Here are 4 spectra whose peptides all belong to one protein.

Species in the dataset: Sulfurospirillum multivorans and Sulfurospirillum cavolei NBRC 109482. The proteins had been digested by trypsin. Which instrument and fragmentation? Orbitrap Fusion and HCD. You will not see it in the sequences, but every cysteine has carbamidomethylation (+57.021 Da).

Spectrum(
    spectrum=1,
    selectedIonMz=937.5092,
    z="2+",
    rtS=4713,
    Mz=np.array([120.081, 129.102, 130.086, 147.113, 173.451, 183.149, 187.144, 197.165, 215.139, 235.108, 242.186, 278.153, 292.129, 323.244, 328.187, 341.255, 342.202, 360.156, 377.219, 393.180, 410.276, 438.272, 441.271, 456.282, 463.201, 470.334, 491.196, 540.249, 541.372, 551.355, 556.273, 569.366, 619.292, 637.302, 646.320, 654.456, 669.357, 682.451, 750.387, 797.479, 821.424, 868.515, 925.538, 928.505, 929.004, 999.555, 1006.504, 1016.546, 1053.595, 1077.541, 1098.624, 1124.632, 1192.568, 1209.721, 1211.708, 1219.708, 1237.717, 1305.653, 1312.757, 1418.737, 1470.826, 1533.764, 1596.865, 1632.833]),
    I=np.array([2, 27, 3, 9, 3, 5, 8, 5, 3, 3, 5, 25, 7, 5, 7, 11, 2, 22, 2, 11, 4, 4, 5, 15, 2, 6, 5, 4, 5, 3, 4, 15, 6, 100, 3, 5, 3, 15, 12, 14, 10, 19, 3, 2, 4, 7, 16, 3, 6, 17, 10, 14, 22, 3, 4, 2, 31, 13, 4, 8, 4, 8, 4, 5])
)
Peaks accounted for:
- 120.081: immonium F
- 129.102: y1-H2O
- 130.086: y1-NH3
- 147.113: y1
- 242.186: b2
- 278.153: y2
- 323.244: b3-H2O
- 328.187: LVD internal
- 341.255: b3
- 342.202: DLL internal
- 360.156: PFD internal
- 393.180: y3
- 438.272: b4-H2O
- 441.271: LVDL internal
- 456.282: b4
- 491.196: PFDM internal
- 540.249: y4
- 541.372: a5
- 551.355: b5-H2O
- 569.366: b5
- 619.292: y5-H2O
- 637.302: y5
- 654.456: a6
- 682.451: b6
- 750.387: y6
- 797.479: b7
- 821.424: y7
- 868.515: b8
- 925.538: b9
- 928.505: precursor-H2O^2
- 929.004: precursor-NH3^2
- 1006.504: y9
- 1053.595: b10
- 1077.541: y10
- 1124.632: b11
- 1192.568: y11
- 1209.721: a12
- 1219.708: b12-H2O
- 1237.717: b12
- 1305.653: y12
- 1418.737: y13
- 1533.764: y14
- 1596.865: b15
- 1632.833: y15
Interpretation: KLVDLLDAGQALPFDMK
Chance of being right: 0.99

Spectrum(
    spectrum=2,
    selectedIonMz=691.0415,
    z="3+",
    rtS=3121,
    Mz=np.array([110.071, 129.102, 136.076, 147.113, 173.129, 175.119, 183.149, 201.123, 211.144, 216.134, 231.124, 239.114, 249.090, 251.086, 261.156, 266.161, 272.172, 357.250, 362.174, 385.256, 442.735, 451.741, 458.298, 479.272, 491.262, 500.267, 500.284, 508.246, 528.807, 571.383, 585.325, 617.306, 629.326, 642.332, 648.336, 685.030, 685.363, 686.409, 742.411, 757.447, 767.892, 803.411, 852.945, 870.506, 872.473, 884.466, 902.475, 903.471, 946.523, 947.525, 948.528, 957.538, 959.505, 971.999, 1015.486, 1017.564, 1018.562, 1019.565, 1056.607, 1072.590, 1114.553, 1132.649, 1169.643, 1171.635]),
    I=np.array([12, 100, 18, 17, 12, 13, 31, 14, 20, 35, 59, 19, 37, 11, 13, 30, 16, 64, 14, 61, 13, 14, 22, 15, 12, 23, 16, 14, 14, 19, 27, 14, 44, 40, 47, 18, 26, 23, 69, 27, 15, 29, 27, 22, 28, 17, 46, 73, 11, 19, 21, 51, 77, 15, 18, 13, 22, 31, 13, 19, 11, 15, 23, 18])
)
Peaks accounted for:
- 110.071: immonium H
- 129.102: y1-H2O
- 136.076: immonium Y
- 147.113: y1
- 216.134: b2
- 357.250: y3
- 442.735: b8-H2O^2
- 451.741: b8^2
- 458.298: y4
- 491.262: b9-H2O^2
- 500.267: b9^2
- 571.383: y5
- 585.325: y11^2
- 617.306: b5
- 685.363: precursor-NH3^3
- 686.409: y6
- 757.447: y7
- 872.473: y8
- 884.466: b8-H2O
- 902.475: b8
- 959.505: y9
- 1072.590: y10
- 1169.643: y11
Interpretation: SKTYHLTAPLSDADITPLK
Chance of being right: 0.99

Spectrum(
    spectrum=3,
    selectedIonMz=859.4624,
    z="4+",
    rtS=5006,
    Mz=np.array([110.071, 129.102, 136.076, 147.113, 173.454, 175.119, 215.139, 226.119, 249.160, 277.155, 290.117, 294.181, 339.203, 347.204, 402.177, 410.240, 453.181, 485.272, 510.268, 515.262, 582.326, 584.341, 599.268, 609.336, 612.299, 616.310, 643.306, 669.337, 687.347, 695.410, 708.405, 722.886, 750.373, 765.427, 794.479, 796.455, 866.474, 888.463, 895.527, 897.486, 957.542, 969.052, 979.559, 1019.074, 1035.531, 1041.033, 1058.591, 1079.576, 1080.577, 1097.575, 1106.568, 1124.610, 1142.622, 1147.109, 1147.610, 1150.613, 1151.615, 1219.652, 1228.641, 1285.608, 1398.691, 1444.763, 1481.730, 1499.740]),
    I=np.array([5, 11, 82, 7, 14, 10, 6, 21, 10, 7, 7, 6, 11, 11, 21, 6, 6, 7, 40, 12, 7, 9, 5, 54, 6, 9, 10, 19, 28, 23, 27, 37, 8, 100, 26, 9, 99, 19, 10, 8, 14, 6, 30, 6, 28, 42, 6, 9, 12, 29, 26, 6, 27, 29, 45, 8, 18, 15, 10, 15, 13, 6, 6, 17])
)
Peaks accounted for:
- 110.071: immonium H
- 136.076: immonium Y
- 175.119: y1
- 215.139: LT internal
- 249.160: YL-CO internal
- 277.155: YL internal
- 347.204: y3
- 402.177: b3
- 510.268: y4
- 515.262: b4
- 582.326: PLKAGD internal
- 599.268: PLSDAD internal
- 609.336: y5
- 616.310: b5
- 643.306: b12^2
- 669.337: b6-H2O
- 687.347: b6
- 708.405: y6
- 750.373: b14^2
- 765.427: y7
- 866.474: y8
- 897.486: b8
- 979.559: y9
- 1019.074: y19^2
- 1041.033: b20^2
- 1097.575: b21^2
- 1124.610: y10-H2O
- 1142.622: y10
- 1147.109: b22^2
- 1147.610: b22^2 M+1
- 1228.641: b23^2
- 1285.608: b12
- 1398.691: b13
- 1481.730: b14-H2O
- 1499.740: b14
Interpretation: TYHLTAPLSDADITPLKAGDIVYLTGVVYTAR
Chance of being right: 0.99
Another precursor seems to contribute: GSEPQLAFGLNYFFK, 2+, precursor 859.44. Ions: y1 147.113, y2 294.181, b6 612.299, y7 888.463, y8 1035.531, y9 1106.568, y10 1219.652, y12 1444.763

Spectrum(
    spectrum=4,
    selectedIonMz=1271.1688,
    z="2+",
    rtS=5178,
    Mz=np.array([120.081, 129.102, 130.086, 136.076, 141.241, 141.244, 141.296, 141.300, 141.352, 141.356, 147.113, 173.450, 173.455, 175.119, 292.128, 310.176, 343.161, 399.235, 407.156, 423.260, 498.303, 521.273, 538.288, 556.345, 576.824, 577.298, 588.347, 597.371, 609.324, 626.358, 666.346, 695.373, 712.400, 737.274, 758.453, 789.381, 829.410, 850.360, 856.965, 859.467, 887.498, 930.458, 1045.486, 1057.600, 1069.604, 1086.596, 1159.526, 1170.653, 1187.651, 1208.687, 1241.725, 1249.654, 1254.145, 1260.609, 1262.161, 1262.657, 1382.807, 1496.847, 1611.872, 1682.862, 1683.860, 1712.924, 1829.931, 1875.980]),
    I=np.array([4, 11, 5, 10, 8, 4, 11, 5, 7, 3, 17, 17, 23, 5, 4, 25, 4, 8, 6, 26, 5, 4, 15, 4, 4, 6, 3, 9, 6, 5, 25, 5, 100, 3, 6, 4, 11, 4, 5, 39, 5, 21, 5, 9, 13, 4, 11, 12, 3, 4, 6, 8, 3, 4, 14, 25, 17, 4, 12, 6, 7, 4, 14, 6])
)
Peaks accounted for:
- 120.081: immonium F
- 129.102: y1-H2O
- 130.086: y1-NH3
- 136.076: immonium Y
- 147.113: y1
- 292.128: YGA internal
- 310.176: y2
- 343.161: IND internal
- 399.235: b3
- 407.156: YGAD internal
- 423.260: y3
- 498.303: b4
- 538.288: y4
- 597.371: b5
- 609.324: y5
- 626.358: b11-H2O^2
- 666.346: y6
- 695.373: b6-NH3
- 712.400: b6
- 829.410: y7
- 856.965: b15^2
- 859.467: b7
- 930.458: y8
- 1045.486: y9
- 1069.604: b9
- 1159.526: y10
- 1170.653: b10
- 1262.161: precursor-H2O^2
- 1262.657: precursor-NH3^2
- 1382.807: b12
- 1496.847: b13
- 1611.872: b14
- 1682.862: y15
- 1683.860: y15 M+1
- 1712.924: b15
- 1829.931: y16
- 1875.980: b16
Interpretation: RLEVVDFPLTVINDTYGADLYK
Chance of being right: 0.99

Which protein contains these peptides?
Fumarate hydratase / tartrate dehydratase class I, beta subunit (SMUL_1679, A0AA86ALL9, Sulfurospirillum multivorans).

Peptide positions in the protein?
SKTYHLTAPLSDADITPLK (2-20), TYHLTAPLSDADITPLKAGDIVYLTGVVYTAR (4-35), KLVDLLDAGQALPFDMK (41-57), RLEVVDFPLTVINDTYGADLYK (156-177).

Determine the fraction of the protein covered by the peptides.
Residue count: 73 covered of 186 total (39%).